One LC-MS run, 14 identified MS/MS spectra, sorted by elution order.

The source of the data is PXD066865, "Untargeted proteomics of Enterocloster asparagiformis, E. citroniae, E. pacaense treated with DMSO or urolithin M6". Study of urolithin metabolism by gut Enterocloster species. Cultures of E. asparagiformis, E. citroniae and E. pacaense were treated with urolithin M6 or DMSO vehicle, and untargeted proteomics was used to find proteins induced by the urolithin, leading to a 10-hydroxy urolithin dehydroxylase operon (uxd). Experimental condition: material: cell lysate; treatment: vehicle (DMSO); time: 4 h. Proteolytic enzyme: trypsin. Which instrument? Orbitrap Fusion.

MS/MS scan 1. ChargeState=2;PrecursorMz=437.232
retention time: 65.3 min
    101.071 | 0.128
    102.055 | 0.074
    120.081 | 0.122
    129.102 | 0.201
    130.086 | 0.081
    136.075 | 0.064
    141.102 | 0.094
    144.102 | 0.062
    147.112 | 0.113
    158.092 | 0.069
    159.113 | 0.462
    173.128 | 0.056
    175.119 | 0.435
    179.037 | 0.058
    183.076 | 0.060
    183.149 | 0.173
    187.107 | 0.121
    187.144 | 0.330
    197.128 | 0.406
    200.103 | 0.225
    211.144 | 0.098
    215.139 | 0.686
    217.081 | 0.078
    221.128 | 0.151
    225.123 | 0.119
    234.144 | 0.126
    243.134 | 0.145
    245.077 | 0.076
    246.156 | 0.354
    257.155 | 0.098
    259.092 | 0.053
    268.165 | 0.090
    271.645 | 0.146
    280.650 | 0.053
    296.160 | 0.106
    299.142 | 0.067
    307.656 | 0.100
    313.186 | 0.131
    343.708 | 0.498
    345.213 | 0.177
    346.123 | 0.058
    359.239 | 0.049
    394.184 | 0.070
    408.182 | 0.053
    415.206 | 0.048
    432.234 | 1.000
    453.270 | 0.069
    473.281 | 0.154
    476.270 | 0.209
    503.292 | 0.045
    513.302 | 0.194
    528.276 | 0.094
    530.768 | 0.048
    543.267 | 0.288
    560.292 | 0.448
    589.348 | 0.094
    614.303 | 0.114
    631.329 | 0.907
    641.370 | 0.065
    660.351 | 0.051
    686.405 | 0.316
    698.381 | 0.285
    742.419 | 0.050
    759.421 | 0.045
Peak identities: 175.119 = y1 | 246.156 = y2 | 432.234 = y3 | 560.292 = y4 | 280.650 = y4²⁺ | 631.329 = y5 | 243.134 = b2 | 158.092 = y1-NH3 | 415.206 = y3-NH3 | 543.267 = y4-NH3 | 614.303 = y5-NH3 | 307.656 = y5-NH3²⁺ | 225.123 = b2-H2O | 296.160 = b3-H2O | 102.055 = a1 | 215.139 = a2 | 200.103 = int AQ | 313.186 = int LAQ | 101.071 = imm. Q
Possible peptides:
1. ELAQWAR (0.99)

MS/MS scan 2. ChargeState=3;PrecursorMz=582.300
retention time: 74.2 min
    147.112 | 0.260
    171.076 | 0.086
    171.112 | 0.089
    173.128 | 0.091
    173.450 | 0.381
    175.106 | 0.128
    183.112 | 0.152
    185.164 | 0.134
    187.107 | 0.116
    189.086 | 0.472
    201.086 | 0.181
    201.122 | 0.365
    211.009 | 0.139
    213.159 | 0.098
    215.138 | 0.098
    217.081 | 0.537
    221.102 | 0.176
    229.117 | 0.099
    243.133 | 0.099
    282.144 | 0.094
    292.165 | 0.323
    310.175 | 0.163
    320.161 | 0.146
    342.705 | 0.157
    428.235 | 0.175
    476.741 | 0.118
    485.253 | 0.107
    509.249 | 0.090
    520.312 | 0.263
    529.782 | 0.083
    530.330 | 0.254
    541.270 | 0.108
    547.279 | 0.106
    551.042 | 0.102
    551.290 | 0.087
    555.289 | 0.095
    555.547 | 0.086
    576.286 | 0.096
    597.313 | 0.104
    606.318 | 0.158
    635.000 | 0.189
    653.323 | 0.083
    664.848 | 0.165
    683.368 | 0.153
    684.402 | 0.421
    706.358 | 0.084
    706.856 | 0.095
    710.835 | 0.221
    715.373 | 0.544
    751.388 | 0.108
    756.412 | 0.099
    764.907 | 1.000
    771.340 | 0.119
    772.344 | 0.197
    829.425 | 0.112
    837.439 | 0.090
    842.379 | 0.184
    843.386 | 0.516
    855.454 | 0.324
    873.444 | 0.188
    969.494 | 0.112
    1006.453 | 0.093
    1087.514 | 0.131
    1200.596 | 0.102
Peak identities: 147.112 = y1 | 310.175 = y2 | 520.312 = y4 | 683.368 = y5 | 1087.514 = y8 | 1200.596 = y9 | 664.848 = y10²⁺ | 715.373 = y11²⁺ | 764.907 = y12²⁺ | 829.425 = y13²⁺ | 217.081 = b2 | 292.165 = y2-H2O | 706.856 = y11-NH3²⁺ | 189.086 = a2
Possible peptides:
1. SEVTKLC[+58.0055]DKYPIYK (0.90)
Organism: Enterocloster hominis

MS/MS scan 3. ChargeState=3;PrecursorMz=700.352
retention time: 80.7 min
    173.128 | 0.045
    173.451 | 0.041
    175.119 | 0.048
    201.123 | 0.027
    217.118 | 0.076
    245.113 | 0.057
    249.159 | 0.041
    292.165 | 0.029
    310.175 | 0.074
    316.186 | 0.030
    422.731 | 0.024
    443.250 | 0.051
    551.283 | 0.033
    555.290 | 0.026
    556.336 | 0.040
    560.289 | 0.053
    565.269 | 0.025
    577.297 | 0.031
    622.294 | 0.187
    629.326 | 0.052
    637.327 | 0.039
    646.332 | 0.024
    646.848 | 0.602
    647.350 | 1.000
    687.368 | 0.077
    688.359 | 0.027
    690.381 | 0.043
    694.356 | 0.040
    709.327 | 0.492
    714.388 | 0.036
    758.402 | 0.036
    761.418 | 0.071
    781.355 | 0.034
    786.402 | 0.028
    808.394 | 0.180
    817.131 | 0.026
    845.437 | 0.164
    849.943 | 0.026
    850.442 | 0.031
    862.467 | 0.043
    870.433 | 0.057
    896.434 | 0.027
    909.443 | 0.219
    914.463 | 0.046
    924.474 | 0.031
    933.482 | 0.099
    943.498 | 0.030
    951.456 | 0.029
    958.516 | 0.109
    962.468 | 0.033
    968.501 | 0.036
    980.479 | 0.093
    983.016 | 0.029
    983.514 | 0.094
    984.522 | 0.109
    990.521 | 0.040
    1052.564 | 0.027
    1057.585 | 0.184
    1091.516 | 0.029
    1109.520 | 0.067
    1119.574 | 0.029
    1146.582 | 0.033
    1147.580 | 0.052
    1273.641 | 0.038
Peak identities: 175.119 = y1 | 565.269 = y4 | 622.294 = y5 | 709.327 = y6 | 808.394 = y7 | 909.443 = y8 | 980.479 = y9 | 1109.520 = y10 | 577.297 = b5 | 690.381 = b6 | 761.418 = b7 | 862.467 = b8 | 990.521 = b9 | 1119.574 = b10 | 560.289 = b10²⁺ | 646.332 = b12²⁺ | 962.468 = y9-H2O | 1091.516 = y10-H2O | 845.437 = b8-NH3 | 422.731 = b8-H2O²⁺ | 551.283 = b10-H2O²⁺ | 1273.641 = b12-H2O | 637.327 = b12-H2O²⁺ | 249.159 = a2
Possible peptides:
1. IYKGDIATQEATVSGNFER (0.99)

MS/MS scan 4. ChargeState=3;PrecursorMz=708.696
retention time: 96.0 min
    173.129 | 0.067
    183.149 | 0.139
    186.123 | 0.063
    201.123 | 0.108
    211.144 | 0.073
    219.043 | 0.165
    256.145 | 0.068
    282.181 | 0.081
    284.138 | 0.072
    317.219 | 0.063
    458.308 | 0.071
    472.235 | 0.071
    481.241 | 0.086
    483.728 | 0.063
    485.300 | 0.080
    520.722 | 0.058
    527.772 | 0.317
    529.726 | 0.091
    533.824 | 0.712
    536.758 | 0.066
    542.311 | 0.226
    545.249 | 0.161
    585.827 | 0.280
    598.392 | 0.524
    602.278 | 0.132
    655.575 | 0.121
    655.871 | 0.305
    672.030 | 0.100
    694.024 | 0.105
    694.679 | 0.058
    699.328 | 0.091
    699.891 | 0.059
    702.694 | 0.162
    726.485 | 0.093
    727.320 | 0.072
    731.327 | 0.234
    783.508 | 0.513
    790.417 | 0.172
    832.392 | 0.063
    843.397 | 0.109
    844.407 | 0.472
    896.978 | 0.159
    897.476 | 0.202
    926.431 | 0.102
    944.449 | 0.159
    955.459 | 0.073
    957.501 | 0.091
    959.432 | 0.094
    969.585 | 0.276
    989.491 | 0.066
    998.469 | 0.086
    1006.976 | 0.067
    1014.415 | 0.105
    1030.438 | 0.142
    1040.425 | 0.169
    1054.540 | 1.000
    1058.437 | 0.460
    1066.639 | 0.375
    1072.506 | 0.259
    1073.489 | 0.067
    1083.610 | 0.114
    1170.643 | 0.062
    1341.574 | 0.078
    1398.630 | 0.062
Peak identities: 317.219 = y3 | 598.392 = y6 | 726.485 = y7 | 783.508 = y8 | 969.585 = y9 | 485.300 = y9²⁺ | 1066.639 = y10 | 533.824 = y10²⁺ | 790.417 = y15²⁺ | 896.978 = y17²⁺ | 219.043 = b2 | 545.249 = b5 | 699.328 = b7 | 1058.437 = b10 | 529.726 = b10²⁺ | 1341.574 = b12 | 989.491 = b19²⁺ | 1040.425 = b10-H2O | 520.722 = b10-H2O²⁺ | 1030.438 = a10 | 702.694 = parent-H2O³⁺ | 186.123 = int GK | 256.145 = int PW-CO | 282.181 = int PAL | 284.138 = int PW | 897.476 = y17²⁺ iso1
Possible peptides:
1. C[+58.0055]GIGRPGPC[+58.0055]TPWGKPALGLK (0.90)
Probable co-eluting peptide: LSVYHDQTQPLIEYYEK, charge 3, m/z 709.35; its peaks: 201.123 = b2 | 602.278 = y4 | 731.327 = y5 | 843.397 = b7 | 844.407 = y6 | 944.449 = b8 | 1054.540 = y8 | 1072.506 = b9

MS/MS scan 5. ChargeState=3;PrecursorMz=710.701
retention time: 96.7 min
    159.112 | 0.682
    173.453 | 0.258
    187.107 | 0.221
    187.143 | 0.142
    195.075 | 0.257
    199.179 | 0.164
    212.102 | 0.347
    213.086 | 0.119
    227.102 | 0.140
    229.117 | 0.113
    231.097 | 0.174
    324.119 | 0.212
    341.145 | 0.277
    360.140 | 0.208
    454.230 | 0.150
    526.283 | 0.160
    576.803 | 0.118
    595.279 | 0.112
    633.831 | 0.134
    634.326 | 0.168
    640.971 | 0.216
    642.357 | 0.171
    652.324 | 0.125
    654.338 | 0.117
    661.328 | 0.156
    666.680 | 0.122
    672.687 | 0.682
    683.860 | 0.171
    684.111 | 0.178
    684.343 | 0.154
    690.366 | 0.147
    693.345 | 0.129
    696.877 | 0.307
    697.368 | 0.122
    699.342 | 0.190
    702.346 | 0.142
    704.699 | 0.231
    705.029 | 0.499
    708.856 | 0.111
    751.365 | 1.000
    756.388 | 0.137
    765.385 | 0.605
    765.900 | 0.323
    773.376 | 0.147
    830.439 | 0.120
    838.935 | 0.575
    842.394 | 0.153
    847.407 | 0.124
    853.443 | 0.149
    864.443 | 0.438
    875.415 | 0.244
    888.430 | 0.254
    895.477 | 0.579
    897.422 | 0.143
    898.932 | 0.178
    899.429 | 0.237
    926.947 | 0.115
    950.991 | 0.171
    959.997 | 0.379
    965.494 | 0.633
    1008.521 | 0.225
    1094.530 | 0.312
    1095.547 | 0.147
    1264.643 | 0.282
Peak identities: 751.365 = y6 | 864.443 = y7 | 965.494 = y8 | 1094.530 = y9 | 1264.643 = y11 | 696.877 = y12²⁺ | 838.935 = y14²⁺ | 895.477 = y15²⁺ | 959.997 = y16²⁺ | 1008.521 = y17²⁺ | 672.687 = y17³⁺ | 212.102 = b2 | 341.145 = b3 | 454.230 = b4 | 633.831 = b11²⁺ | 690.366 = b12²⁺ | 847.407 = y7-NH3 | 756.388 = y13-H2O²⁺ | 950.991 = y16-H2O²⁺ | 195.075 = b2-NH3 | 324.119 = b3-NH3 | 926.947 = b16-H2O²⁺ | 704.699 = parent-H2O³⁺ | 705.029 = parent-NH3³⁺ | 213.086 = int ET-H2O | 227.102 = int PE | 231.097 = int ET
Possible peptides:
1. NPELFHKGLETIC[+58.0055]QTTIK (0.90)
Organism: Enterocloster citroniae

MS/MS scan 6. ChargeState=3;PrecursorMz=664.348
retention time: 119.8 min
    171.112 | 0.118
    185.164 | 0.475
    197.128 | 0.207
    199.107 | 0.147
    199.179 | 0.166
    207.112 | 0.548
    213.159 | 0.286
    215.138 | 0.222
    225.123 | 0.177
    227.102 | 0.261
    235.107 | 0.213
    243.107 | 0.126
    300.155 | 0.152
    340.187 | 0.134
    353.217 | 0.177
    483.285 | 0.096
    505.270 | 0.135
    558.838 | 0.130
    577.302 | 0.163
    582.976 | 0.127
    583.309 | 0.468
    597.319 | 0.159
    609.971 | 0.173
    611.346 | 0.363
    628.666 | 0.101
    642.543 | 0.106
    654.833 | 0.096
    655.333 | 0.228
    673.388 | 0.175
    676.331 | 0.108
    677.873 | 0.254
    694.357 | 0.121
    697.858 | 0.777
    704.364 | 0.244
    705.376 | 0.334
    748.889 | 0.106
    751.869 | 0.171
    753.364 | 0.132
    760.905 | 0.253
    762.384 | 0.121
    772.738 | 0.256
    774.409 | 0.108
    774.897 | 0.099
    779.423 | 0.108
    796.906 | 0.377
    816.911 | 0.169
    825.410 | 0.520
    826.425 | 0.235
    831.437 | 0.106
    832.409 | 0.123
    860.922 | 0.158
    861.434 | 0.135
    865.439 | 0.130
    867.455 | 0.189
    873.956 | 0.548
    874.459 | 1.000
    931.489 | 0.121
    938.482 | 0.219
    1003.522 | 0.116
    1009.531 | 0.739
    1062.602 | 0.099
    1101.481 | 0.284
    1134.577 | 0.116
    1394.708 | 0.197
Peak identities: 1134.577 = y9 | 1394.708 = y11 | 697.858 = y11²⁺ | 796.906 = y13²⁺ | 931.489 = y16²⁺ | 300.155 = b3 | 597.319 = b6 | 1003.522 = y8-NH3 | 225.123 = b2-H2O | 215.138 = a2
Possible peptides:
1. ELGVPTPYNELFYHAIK (0.90)

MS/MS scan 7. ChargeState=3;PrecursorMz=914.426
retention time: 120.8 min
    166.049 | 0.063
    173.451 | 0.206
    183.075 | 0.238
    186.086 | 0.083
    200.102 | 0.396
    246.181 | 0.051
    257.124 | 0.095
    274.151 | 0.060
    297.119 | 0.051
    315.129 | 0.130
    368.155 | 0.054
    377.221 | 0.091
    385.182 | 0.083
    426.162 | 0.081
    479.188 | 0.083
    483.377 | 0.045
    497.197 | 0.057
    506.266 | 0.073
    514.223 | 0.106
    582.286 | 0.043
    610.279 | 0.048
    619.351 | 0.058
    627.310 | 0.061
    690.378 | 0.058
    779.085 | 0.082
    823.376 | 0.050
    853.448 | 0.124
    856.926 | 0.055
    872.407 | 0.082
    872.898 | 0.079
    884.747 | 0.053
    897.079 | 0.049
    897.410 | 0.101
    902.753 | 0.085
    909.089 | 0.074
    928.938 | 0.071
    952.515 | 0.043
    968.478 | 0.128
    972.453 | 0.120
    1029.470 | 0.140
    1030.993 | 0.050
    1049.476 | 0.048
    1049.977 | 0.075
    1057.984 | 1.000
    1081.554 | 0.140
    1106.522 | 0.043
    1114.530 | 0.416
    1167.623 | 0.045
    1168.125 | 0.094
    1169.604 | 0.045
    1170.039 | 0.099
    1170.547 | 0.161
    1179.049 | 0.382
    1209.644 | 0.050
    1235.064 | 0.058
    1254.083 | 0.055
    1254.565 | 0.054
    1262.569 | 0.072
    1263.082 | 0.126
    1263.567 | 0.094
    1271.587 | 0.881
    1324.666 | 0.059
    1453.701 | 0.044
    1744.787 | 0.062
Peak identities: 246.181 = y2 | 377.221 = y3 | 506.266 = y4 | 619.351 = y5 | 690.378 = y6 | 853.448 = y7 | 968.478 = y8 | 1081.554 = y9 | 1209.644 = y10 | 1324.666 = y11 | 1453.701 = y12 | 872.407 = y14²⁺ | 928.938 = y15²⁺ | 972.453 = y16²⁺ | 1029.470 = y17²⁺ | 1057.984 = y18²⁺ | 1114.530 = y19²⁺ | 1179.049 = y20²⁺ | 1271.587 = y22²⁺ | 200.102 = b2 | 257.124 = b3 | 385.182 = b4 | 514.223 = b5 | 627.310 = b6 | 1049.476 = y18-NH3²⁺ | 1170.039 = y20-H2O²⁺ | 1170.547 = y20-NH3²⁺ | 1262.569 = y22-H2O²⁺ | 1263.082 = y22-NH3²⁺ | 183.075 = b2-NH3 | 368.155 = b4-NH3 | 497.197 = b5-NH3 | 610.279 = b6-NH3 | 186.086 = int QG | 297.119 = int GQE-H2O | 315.129 = int GQE | 1049.977 = y18-NH3²⁺ iso1
Possible peptides:
1. AQGQEIGNSLC[+58.0055]EEDKLDYALEMVK (0.90)
Organism: Enterocloster citroniae

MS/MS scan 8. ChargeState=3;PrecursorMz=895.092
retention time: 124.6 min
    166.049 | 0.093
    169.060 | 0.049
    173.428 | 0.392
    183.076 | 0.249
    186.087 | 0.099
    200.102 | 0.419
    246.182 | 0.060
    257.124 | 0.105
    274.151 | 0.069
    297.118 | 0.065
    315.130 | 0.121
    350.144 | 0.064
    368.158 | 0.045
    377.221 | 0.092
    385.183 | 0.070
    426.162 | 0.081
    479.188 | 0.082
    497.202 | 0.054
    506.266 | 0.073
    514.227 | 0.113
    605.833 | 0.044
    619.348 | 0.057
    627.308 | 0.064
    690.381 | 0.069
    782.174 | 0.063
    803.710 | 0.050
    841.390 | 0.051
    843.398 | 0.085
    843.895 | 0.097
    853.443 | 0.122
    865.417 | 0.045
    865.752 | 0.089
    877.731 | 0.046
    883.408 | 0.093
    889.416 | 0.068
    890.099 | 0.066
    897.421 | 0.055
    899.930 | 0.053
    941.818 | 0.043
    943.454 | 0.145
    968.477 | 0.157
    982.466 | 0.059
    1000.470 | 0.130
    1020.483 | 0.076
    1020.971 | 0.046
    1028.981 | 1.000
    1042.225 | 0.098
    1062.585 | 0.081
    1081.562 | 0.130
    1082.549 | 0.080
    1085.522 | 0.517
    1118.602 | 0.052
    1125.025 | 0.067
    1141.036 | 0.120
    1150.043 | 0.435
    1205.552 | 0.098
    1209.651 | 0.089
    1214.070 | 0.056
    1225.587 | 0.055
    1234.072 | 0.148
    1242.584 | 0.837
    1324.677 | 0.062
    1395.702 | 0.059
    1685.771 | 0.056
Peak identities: 246.182 = y2 | 377.221 = y3 | 506.266 = y4 | 619.348 = y5 | 690.381 = y6 | 853.443 = y7 | 968.477 = y8 | 1081.562 = y9 | 1209.651 = y10 | 1324.677 = y11 | 1395.702 = y12 | 1685.771 = y14 | 843.398 = y14²⁺ | 899.930 = y15²⁺ | 943.454 = y16²⁺ | 1000.470 = y17²⁺ | 1028.981 = y18²⁺ | 1085.522 = y19²⁺ | 1150.043 = y20²⁺ | 1214.070 = y21²⁺ | 1242.584 = y22²⁺ | 200.102 = b2 | 257.124 = b3 | 385.183 = b4 | 514.227 = b5 | 627.308 = b6 | 1141.036 = y20-H2O²⁺ | 1205.552 = y21-NH3²⁺ | 1234.072 = y22-NH3²⁺ | 183.076 = b2-NH3 | 368.158 = b4-NH3 | 497.202 = b5-NH3 | 889.416 = parent-NH3³⁺ | 186.087 = int QG | 297.118 = int GQE-H2O | 315.130 = int GQE | 843.895 = y14²⁺ iso1
Possible peptides:
1. AQGQEIGNSLC[+58.0055]EADKLDYALEMVK (0.90)
Organism: [Clostridium] asparagiforme

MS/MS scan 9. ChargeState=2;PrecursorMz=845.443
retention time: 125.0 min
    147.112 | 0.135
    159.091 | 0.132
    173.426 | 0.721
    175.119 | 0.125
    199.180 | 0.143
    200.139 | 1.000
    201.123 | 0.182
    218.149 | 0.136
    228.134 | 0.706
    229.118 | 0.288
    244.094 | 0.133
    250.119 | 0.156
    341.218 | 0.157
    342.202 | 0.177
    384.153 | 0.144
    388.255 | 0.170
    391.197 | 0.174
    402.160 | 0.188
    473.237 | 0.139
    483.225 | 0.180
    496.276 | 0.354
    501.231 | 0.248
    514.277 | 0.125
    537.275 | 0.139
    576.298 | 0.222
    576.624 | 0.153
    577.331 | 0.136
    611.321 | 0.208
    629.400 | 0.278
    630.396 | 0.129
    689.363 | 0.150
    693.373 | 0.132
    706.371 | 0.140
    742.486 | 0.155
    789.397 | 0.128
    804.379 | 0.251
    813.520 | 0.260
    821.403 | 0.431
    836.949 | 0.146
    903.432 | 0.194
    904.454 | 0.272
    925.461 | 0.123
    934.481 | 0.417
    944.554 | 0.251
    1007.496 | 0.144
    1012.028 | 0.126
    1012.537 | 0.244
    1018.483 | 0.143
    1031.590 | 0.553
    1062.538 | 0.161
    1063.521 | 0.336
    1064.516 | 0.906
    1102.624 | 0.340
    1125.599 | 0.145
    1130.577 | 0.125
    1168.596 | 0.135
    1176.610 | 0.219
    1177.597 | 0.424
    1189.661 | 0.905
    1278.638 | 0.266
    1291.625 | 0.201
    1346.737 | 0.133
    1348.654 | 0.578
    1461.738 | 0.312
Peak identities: 147.112 = y1 | 218.149 = y2 | 388.255 = y4 | 629.400 = y6 | 742.486 = y7 | 813.520 = y8 | 944.554 = y9 | 1031.590 = y10 | 1102.624 = y11 | 1189.661 = y12 | 244.094 = b3 | 402.160 = b5 | 501.231 = b6 | 200.139 = y2-H2O | 201.123 = y2-NH3 | 384.153 = b5-H2O | 483.225 = b6-H2O | 473.237 = a6
Possible peptides:
1. GGETGVSASMAILQGLAK (0.99)

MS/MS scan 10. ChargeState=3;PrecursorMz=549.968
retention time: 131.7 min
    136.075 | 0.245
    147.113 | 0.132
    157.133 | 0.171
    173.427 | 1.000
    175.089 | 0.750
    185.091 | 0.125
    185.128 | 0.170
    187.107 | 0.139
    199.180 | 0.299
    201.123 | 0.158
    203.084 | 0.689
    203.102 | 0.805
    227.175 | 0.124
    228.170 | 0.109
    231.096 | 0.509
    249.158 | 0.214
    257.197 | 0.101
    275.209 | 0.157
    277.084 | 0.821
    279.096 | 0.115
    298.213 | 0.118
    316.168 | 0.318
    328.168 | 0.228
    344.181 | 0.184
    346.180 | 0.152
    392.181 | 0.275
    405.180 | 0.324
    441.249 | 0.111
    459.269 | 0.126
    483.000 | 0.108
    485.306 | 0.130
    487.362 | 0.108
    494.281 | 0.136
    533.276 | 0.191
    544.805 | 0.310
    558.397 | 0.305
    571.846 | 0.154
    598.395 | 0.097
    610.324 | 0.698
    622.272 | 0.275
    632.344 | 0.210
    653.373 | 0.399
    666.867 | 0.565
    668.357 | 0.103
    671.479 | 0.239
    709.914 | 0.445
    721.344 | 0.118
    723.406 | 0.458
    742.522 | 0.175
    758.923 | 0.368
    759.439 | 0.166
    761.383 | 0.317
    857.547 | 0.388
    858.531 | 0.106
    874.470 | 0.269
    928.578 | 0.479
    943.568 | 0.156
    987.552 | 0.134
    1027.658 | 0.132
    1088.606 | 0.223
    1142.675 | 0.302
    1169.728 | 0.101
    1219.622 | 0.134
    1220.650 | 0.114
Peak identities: 277.084 = y2 | 405.180 = y3 | 533.276 = y4 | 632.344 = y5 | 761.383 = y6 | 874.470 = y7 | 987.552 = y8 | 494.281 = y8²⁺ | 1088.606 = y9 | 544.805 = y9²⁺ | 610.324 = y10²⁺ | 666.867 = y11²⁺ | 723.406 = y12²⁺ | 758.923 = y13²⁺ | 203.084 = b2 | 316.168 = b3 | 175.089 = a2 | 157.133 = int AL-CO | 185.128 = int AL | 199.180 = int LI-CO | 227.175 = int LI | 228.170 = int VK | 257.197 = int KK | 298.213 = int ALI | 328.168 = int IMT-H2O | 346.180 = int IMT | 485.306 = int EVKK
Possible peptides:
1. MALIMTLLEVKKPC[+58.0055] (0.90)
Organism: [Clostridium] asparagiforme

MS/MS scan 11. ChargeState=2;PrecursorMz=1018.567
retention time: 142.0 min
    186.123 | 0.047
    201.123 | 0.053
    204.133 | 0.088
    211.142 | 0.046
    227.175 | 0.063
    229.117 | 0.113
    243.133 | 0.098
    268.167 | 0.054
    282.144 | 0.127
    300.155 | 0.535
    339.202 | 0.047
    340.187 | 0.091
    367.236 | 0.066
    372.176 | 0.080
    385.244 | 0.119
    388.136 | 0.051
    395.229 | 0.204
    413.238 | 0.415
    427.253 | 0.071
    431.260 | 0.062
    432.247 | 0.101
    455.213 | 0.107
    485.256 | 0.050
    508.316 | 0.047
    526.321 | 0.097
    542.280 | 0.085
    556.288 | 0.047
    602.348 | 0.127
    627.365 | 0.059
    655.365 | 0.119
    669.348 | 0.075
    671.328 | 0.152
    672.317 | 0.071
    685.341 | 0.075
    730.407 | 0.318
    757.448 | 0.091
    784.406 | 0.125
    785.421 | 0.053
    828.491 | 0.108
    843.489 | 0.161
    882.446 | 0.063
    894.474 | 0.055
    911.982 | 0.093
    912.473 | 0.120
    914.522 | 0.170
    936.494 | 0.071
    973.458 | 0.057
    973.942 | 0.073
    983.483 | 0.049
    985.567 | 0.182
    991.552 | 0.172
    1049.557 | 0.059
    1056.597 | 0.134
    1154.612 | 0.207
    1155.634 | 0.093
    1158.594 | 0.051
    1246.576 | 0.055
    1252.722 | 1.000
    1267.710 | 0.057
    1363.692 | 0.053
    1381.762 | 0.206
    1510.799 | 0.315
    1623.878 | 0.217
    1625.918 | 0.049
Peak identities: 204.133 = y2 | 432.247 = y4 | 602.348 = y6 | 730.407 = y8 | 843.489 = y9 | 914.522 = y10 | 985.567 = y11 | 1056.597 = y12 | 1252.722 = y14 | 1381.762 = y15 | 1510.799 = y16 | 1623.878 = y17 | 229.117 = b2 | 300.155 = b3 | 413.238 = b4 | 526.321 = b5 | 655.365 = b6 | 784.406 = b7 | 186.123 = y2-H2O | 282.144 = b3-H2O | 395.229 = b4-H2O | 508.316 = b5-H2O | 201.123 = a2 | 385.244 = a4 | 627.365 = a6 | 227.175 = int II | 243.133 = int IE | 339.202 = int PVAA | 372.176 = int IEE | 427.253 = int AIIE | 455.213 = int EEPV | 485.256 = int IIEE
Possible peptides:
1. EVAIIEEPVAAAIGAGIDIGK (0.99)

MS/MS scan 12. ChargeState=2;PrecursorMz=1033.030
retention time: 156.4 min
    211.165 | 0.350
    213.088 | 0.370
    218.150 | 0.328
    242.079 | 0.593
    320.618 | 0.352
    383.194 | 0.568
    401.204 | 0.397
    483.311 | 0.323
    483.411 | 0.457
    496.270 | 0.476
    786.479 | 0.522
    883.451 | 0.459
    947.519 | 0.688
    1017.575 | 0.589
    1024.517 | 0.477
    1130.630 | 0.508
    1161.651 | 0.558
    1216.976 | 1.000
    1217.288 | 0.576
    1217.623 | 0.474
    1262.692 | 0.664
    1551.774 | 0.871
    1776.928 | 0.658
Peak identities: 218.150 = y2 | 947.519 = y8 | 1161.651 = y10 | 1262.692 = y11 | 1551.774 = y13 | 883.451 = y15²⁺ | 401.204 = b4 | 383.194 = b4-H2O | 496.270 = b5-H2O | 1024.517 = parent-NH3²⁺
Possible peptides:
1. GLETIC[+58.0055]QTTIKLVEEMAK (0.90)
Organism: Enterocloster citroniae

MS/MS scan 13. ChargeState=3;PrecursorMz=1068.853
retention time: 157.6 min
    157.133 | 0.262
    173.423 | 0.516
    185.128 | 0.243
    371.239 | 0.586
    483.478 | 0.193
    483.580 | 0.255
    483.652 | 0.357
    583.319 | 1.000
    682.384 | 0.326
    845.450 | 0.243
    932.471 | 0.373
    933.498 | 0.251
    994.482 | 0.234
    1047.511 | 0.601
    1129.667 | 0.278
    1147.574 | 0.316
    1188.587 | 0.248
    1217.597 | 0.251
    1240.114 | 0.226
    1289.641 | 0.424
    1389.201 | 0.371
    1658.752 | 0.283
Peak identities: 371.239 = y3 | 583.319 = y5 | 682.384 = y6 | 845.450 = y7 | 932.471 = y8 | 1047.511 = y9 | 1217.597 = y11 | 1188.587 = y21²⁺ | 185.128 = b2 | 994.482 = b18²⁺ | 157.133 = a2
Possible peptides:
1. ALEDPSSEWGDKVLELM[+15.9949]AAVDSYVPDPVR (0.90)
Organism: [Clostridium] asparagiforme

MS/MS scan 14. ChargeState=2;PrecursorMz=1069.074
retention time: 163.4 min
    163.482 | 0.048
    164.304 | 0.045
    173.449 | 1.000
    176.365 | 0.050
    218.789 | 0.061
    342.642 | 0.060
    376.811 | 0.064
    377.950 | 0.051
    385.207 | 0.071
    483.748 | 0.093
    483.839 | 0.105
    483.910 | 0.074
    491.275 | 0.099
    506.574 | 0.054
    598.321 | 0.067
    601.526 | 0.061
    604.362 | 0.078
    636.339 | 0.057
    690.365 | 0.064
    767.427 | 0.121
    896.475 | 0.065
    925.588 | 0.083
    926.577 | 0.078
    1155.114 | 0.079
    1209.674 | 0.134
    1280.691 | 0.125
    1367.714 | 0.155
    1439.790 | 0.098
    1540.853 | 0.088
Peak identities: 491.275 = y5 | 604.362 = y6 | 767.427 = y7 | 896.475 = y8 | 1209.674 = y11 | 1280.691 = y12 | 598.321 = b6 | 385.207 = int GVDL
Possible peptides:
1. VGVDLNTASASLLEYISGISK (0.90)
Organism: [Clostridium] asparagiforme